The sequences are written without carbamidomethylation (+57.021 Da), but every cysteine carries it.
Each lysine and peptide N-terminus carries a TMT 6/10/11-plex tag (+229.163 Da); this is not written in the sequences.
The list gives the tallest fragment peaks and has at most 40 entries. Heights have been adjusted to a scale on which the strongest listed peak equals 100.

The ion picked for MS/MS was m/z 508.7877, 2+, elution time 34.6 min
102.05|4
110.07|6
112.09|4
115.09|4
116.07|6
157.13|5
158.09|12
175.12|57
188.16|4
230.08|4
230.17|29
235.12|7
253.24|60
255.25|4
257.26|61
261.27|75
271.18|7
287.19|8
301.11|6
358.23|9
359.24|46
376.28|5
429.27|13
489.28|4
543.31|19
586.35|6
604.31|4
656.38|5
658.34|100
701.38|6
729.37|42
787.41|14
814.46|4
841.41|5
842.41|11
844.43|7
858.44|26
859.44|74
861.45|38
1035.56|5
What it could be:
1. GAANDAIR: secure, 99%
Formula: C39[13C]4H74N13[15N]O14 | Protein match: Receptor expression-enhancing protein (MGAL_10B019678, A0A8B6C249) | Residues: 191-198 | Measured neutral mass: 1015.561 Da
Labelled peaks:
102.05|4 [?]
110.07|6 [?]
112.09|4 [immonium R-NH3]
115.09|4 [?]
116.07|6 [?]
157.13|5 [?]
158.09|12 [y1-NH3]
175.12|57 [y1]
188.16|4 [?]
230.08|4 [?]
230.17|29 [tag ion]
235.12|7 [?]
253.24|60 [?]
255.25|4 [?]
257.26|61 [?]
261.27|75 [?]
271.18|7 [y2-NH3]
287.19|8 [b1]
301.11|6 [internal AND]
358.23|9 [b2]
359.24|46 [y3]
376.28|5 [?]
429.27|13 [b3]
489.28|4 [?]
543.31|19 [b4]
586.35|6 [?]
604.31|4 [?]
656.38|5 [?]
658.34|100 [b5]
701.38|6 [a6]
729.37|42 [b6]
787.41|14 [?]
814.46|4 [?]
841.41|5 [?]
842.41|11 [?]
844.43|7 [?]
858.44|26 [?]
859.44|74 [?]
861.45|38 [?]
1035.56|5 [?]

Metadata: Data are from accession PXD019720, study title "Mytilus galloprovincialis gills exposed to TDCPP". Species: Mytilus galloprovincialis. Sample conditions: run type: fraction series; material: gills; mixed conditions: control, solvent control (acetone) and TDCPP 10 µg/L at 7 and 28 days; extract: high pH reversed-phase peptide fraction; fraction: fraction 1. Proteins were digested with trypsin. The instrument was LTQ Orbitrap Elite.